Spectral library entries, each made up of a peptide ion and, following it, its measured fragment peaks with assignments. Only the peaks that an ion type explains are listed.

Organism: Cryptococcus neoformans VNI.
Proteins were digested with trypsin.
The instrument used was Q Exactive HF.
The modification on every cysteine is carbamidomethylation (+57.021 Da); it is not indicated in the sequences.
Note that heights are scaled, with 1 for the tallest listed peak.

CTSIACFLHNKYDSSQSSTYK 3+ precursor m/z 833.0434
74.06 0.02 y1^2
84.08 0.06 K-17 immonium
86.10 0.09 L/I immonium
110.07 0.04 H immonium
129.10 0.13 y1-18
130.09 0.05 y1-17
133.04 0.36 a1
136.08 0.09 Y immonium
147.11 0.15 y1
234.09 0.63 a2
243.15 0.03 internal-NK
244.07 0.11 b2-18
262.09 1.00 b2
310.18 0.09 y2
331.11 0.47 b3-18
349.12 0.31 b3
380.20 0.04 internal-HNK
411.22 0.03 y3
434.20 0.14 a4
444.19 0.32 b4-18
462.20 0.08 b4
498.25 0.04 y4
515.23 0.06 b5-18
533.24 0.07 b5
585.29 0.04 y5
704.32 0.03 y12^2
748.34 0.03 b12^2
772.85 0.04 y13^2
800.38 0.02 y7
827.37 0.04 prec-17^3
Estimated probability: 99%

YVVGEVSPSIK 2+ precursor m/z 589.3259
70.07 0.09 P immonium
72.08 0.26 V immonium
84.08 0.02 K-17 immonium
86.10 0.14 L/I immonium
102.06 0.03 E immonium
129.10 0.05 y1-18
130.09 0.02 y1-17
136.08 0.46 Y immonium
147.11 0.06 y1
157.10 0.04 internal-VG
171.15 0.02 internal-VV-28
185.09 0.02 internal-SP
187.07 0.01 internal-GE
199.14 0.02 internal-VV
201.12 0.02 internal-SI
235.14 1.00 a2
263.14 0.77 b2
286.14 0.04 internal-VGE
362.21 0.07 b3
385.21 0.02 internal-VVGE
419.23 0.01 b4
444.28 0.11 y4
458.26 0.04 y9^2
531.31 0.10 y5
548.27 0.02 b5
630.38 0.08 y6
759.42 0.03 y7
816.44 0.14 y8
915.51 0.08 y9
Estimated probability: 99%

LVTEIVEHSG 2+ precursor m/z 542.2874
72.08 0.20 V immonium
74.06 0.02 T immonium
86.10 0.44 L/I immonium
110.07 0.04 H immonium
163.07 0.03 y2
173.13 0.01 internal-VT-28
185.16 1.00 a2
201.12 0.03 internal-VT
203.10 0.06 internal-TE-28
213.09 0.03 internal-TE-18
213.16 0.53 b2
231.10 0.15 internal-TE
267.11 0.02 internal-EH
282.12 0.02 y3-18
296.20 0.02 b3-18
300.13 0.13 y3
314.21 0.06 b3
344.18 0.04 internal-TEI
366.18 0.02 internal-VEH
411.16 0.02 y4-18
425.24 0.03 b4-18
427.21 0.02 y8-18^2
429.17 0.08 y4
436.21 0.06 y8^2
443.25 0.05 b4
476.74 0.02 y9-18^2
510.23 0.01 y5-18
528.24 0.13 y5
533.28 0.08 prec-18^2
556.33 0.01 b5
641.32 0.12 y6
770.37 0.03 y7
871.41 0.09 y8
Estimated probability: 99%

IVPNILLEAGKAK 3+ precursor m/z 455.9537
70.07 0.18 P immonium
72.08 0.19 V immonium
74.06 0.02 y1^2
84.04 0.02 E-18 immonium
84.08 0.05 K-17 immonium
86.10 1.00 L/I immonium
87.06 0.02 N immonium
102.06 0.04 E immonium
129.10 0.16 y1-18
130.09 0.03 y1-17
147.11 0.05 y1
184.11 0.02 internal-PN-28
185.16 0.44 a2
186.12 0.03 internal-GK
197.13 0.01 internal-VP
199.18 0.02 internal-IL-28
200.14 0.02 y2-18
201.12 0.02 y2-17
212.10 0.17 internal-PN
213.16 0.16 b2
218.15 0.02 y2
227.18 0.02 internal-IL
228.13 0.02 internal-NI
325.19 0.14 internal-PNI
403.27 0.02 y4
438.27 0.05 internal-PNIL
474.30 0.05 y5
551.36 0.02 internal-PNILL
577.35 0.19 y11^2
603.34 0.05 y6
716.43 0.05 y7
829.51 0.02 y8
Estimated probability: 99%

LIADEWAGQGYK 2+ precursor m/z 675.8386
84.04 0.01 E-18 immonium
86.10 0.61 L/I immonium
102.06 0.03 E immonium
129.10 0.03 y1-18
130.09 0.01 y1-17
136.08 0.06 Y immonium
147.11 0.06 y1
157.13 0.02 internal-IA-28
159.09 0.01 W immonium
185.13 0.02 internal-IA
187.07 0.03 internal-AD
199.18 1.00 a2
217.08 0.03 internal-DE-28
227.18 0.52 b2
245.08 0.01 internal-DE
298.21 0.08 b3
300.16 0.02 internal-IAD
310.18 0.01 y2
316.11 0.03 internal-ADE
367.20 0.05 y3
413.24 0.04 b4
429.20 0.03 internal-IADE
495.26 0.02 y4
502.19 0.01 internal-ADEW
514.29 0.01 a5
542.28 0.02 b5
552.28 0.10 y5
623.31 0.10 y6
809.39 0.04 y7
1124.50 0.01 y10
Estimated probability: 99%